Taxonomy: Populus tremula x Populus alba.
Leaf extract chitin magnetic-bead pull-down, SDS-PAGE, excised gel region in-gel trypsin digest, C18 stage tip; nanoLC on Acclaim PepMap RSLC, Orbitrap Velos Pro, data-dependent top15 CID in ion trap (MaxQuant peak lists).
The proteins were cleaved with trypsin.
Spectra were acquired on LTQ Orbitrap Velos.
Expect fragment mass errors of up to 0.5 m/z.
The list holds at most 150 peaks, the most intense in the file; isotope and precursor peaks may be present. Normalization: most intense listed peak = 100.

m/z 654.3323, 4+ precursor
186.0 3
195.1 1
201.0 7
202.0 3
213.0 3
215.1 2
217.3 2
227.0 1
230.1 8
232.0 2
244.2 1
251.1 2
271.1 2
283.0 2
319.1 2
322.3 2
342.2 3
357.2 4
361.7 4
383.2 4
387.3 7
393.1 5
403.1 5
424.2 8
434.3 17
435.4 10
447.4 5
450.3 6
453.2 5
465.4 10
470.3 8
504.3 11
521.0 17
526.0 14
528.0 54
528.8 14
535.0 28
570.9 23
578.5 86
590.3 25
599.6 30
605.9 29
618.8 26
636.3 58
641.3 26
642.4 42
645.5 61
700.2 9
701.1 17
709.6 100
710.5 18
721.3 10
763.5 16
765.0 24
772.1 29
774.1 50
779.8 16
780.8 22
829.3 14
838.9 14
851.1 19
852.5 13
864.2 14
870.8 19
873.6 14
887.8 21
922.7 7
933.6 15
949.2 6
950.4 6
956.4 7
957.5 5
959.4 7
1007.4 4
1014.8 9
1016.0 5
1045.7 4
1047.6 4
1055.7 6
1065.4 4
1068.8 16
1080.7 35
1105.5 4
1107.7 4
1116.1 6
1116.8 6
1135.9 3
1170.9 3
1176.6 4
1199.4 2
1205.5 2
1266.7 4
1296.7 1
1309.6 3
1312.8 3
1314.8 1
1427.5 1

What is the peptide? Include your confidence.
1. LGGHLSEASSEEDFTGKPGQSLVLR: 99%

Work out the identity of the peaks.
709.6 y13^2 | 578.5 y11^2 | 528.0 y10^2 | 774.1 y14^2 | 599.6 b12^2 | 772.1 b15-H2O^2 | 535.0 b11^2 | 641.3 y18^3 | 590.3 b12-H2O^2 | 765.0 y14-H2O^2 | 780.8 b15^2 | 873.6 b17^2 | 838.9 y15^2 | 852.5 b9 or y8-NH3 | 721.3 b14-H2O^2 | 1014.8 b20^2 | 470.3 b10^2 | 387.3 y3 | 383.2 b8^2 | 1312.8 b13

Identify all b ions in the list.
b8, b10, b11, b12, b13, b15, b17 and b20.

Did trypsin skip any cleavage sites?
No missed sites.